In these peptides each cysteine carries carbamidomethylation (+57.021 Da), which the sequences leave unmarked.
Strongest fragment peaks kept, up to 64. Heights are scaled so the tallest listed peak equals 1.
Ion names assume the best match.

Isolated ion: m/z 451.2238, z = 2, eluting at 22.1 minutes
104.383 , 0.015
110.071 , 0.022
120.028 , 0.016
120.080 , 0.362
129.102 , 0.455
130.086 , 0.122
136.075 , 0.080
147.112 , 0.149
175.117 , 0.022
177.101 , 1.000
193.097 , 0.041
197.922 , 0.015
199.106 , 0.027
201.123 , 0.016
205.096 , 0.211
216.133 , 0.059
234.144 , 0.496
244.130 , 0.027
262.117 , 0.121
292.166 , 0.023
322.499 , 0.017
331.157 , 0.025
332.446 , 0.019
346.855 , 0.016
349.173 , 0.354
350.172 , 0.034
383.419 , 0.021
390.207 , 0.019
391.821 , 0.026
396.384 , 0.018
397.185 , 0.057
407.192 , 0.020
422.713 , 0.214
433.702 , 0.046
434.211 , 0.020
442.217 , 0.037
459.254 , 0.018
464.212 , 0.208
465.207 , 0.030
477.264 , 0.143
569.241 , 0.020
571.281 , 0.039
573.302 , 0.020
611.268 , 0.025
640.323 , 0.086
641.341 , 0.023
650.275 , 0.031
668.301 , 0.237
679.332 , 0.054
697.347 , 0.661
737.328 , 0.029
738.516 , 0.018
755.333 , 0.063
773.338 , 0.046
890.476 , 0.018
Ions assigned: y1 +K (147.112), y2 +S (234.144), y3 +N(deam) (349.173), y4 +K (477.264), y5 +Y (640.323), y6 +G (697.347), y7(2+) +F (422.713), b2 +GF (205.096), b3 +G (262.117), b6 +YKN(deam) (668.301), b7 +S (755.333), y1-18 (129.102), y1-17 (130.086), y2-18 (216.133), y3-18 (331.157), y4-18 (459.254), y6-18 (679.332), b7-18 (737.328), a2 (177.101), precursor-18(2+) (442.217), KN(deam) internal (244.130), YK internal (292.166), YKN(deam) internal (407.192), GYKN(deam) internal (464.212), imm F (120.080), imm Y (136.075)
Top hit: GFGYKN(deam)SK, probability 0.99
Mods: deamidation on N6 | Elemental formula: C41H60N10O13 | Precursor error: -1.2 ppm | Explained intensity: 88% | Bonds covered: 7 of 7 | Observed mass: 900.433 Da | Order taken from the database: none

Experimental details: The sample was prepared from Homo sapiens. Proteolysis was carried out with trypsin. Fragmentation technique: HCD.